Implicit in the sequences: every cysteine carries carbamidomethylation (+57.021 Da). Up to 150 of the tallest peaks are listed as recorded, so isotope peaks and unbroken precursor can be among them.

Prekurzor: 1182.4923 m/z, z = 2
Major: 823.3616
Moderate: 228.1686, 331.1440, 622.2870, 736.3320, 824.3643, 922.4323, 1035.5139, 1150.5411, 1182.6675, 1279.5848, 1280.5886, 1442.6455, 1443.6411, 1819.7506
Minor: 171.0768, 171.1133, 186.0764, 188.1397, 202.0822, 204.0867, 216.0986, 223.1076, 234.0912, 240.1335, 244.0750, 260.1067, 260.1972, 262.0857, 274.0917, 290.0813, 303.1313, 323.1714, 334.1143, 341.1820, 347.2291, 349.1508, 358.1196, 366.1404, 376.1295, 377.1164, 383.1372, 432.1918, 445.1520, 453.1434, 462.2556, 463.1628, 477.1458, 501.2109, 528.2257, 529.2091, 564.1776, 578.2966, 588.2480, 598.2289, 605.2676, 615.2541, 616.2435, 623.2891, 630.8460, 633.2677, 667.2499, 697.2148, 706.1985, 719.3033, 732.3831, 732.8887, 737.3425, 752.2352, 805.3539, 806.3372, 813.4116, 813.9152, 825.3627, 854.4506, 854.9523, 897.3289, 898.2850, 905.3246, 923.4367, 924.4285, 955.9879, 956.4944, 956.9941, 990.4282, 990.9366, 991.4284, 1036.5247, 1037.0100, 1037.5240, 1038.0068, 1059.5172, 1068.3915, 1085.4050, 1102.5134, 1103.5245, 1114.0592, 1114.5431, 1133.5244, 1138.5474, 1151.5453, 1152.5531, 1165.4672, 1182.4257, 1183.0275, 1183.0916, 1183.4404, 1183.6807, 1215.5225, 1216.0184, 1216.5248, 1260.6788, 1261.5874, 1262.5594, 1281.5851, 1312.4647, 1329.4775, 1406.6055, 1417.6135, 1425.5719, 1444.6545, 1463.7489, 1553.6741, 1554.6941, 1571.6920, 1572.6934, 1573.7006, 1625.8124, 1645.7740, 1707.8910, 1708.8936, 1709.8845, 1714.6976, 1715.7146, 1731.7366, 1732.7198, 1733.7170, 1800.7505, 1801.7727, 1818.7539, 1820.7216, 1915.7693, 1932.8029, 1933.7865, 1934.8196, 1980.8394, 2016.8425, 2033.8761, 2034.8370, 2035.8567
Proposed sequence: GLCTNSCEYEDLVSNCDSLK
Probability correct: 0.99
PTMs: only the fixed ones
Formula: C94H150N26O39S3
Calculated mass: 2362.9716 Da
Matched intensity: 61%
Bond coverage: 17 of 19
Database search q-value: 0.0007
Source protein: Cysteine-rich secretory protein 3 (CRISP3, O19010)
Protein positions: 201-220
Organism: Equus caballus
Observed mass: 2362.970 Da
Cleavage: one end was not made by the enzyme
Order not shown by the fragments: G1-L2, L19-K20
Marked peaks:
b2: 171.11
int NS: 202.08
int TN: 216.10
int CT-CO: 234.09
int CT-H2O: 244.08
y2: 260.20
int CT: 262.09
int CE: 290.08
int TNS: 303.13
b3: 331.14
y3: 347.23
int CTN-H2O: 358.12
int CTN: 376.13
b4: 432.19
int CEY: 453.14
y4: 462.26
int CTNS: 463.16
b5-H2O: 528.23
b5-NH3: 529.21
a6: 605.27
b6-H2O: 615.25
b6-NH3: 616.24
y5: 622.29
y5 isotope: 623.29
b6: 633.27
y6-NH3: 719.30
y6: 736.33
y7-H2O: 805.35
y7-NH3: 806.34
y7: 823.36
y7 isotope: 824.36
y7 2nd isotope: 825.36
y8: 922.43
y8 isotope: 923.44
y9: 1035.51
y9 isotope: 1036.52
y9 2nd isotope: 1037.52
b9: 1085.41
y10-NH3: 1133.52
y10: 1150.54
y10 isotope: 1151.55
y10 2nd isotope: 1152.55
y11-NH3: 1262.56
y11: 1279.58
y11 isotope: 1280.59
y11 2nd isotope: 1281.59
b11: 1329.48
y12: 1442.65
y12 isotope: 1443.64
y12 2nd isotope: 1444.65
y13-H2O: 1553.67
y13: 1571.69
y13 isotope: 1572.69
y13 2nd isotope: 1573.70
y14-NH3: 1714.70
y14-NH3 isotope: 1715.71
y14: 1731.74
y15-H2O: 1800.75
y15: 1818.75
y15 isotope: 1819.75
y16-NH3: 1915.77
y16: 1932.80

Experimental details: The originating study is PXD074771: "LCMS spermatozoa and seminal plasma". The sample under study is from Equus caballus. Sample conditions: material: seminal plasma. The proteins were cleaved with trypsin. Acquired on Q Exactive HF with HCD.